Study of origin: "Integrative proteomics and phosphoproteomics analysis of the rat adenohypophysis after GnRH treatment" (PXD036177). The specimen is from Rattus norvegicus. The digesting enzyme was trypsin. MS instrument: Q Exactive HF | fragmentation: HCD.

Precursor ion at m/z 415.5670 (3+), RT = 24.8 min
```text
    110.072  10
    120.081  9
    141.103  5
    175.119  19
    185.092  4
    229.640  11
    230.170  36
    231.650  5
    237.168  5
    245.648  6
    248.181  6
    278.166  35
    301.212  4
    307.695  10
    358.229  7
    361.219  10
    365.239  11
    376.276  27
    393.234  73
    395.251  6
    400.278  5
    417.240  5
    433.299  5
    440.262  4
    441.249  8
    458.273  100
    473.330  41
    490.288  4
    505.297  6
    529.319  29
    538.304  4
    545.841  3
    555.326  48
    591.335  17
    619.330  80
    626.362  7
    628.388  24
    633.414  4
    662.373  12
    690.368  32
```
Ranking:
#1 (+229.16)-YPEAPPSVR (very strong)
Formula: C54[13C]4H90N13[15N]O16; Matched intensity: 70%; Measured neutral mass: 1243.679 Da; Order taken from the database: S7-V8
Interpreted peaks:
458.273 → y4
619.330 → b3
393.234 → b1
555.326 → y5
230.170 → tag ion
278.166 → y5 2+
690.368 → b4
175.119 → y1
591.335 → a3
662.373 → a4
229.640 → y4 2+
365.239 → a1
361.219 → y3
441.249 → y4-NH3
626.362 → y6
538.304 → y5-NH3
440.262 → y4-H2O
490.288 → b2
185.092 → int PS